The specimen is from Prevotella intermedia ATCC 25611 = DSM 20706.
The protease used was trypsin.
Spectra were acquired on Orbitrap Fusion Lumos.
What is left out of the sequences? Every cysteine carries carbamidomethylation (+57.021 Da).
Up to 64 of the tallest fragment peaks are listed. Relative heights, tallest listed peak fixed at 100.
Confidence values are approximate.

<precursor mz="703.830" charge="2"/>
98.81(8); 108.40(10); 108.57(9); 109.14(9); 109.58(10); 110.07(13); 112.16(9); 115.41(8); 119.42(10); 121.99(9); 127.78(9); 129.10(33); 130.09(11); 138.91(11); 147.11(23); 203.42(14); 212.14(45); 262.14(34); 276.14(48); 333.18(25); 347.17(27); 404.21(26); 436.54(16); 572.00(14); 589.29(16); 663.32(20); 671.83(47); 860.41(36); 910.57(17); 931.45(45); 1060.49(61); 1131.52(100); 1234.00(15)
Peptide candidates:
* M[Oxidation]KAEAE[Methyl]QNAAADK - 0.85
* something unlisted - 0.15
Elemental formula: C56H95N17O23S
Bonds covered: 9 of 12
Protein match: Chaperone protein DnaK (dnaK, A0A2G8I9B2)
Protein positions: 510-522
Annotated peaks: 129.10 (y1-H2O), 130.09 (y1-NH3), 147.11 (y1), 212.14 (b2-CH4SO), 262.14 (y2), 276.14 (b2), 333.18 (y3), 347.17 (b3), 404.21 (y4), 589.29 (y6), 671.83 (precursor-CH4SO²⁺), 860.41 (y8), 931.45 (y9), 1060.49 (y10), 1131.52 (y11)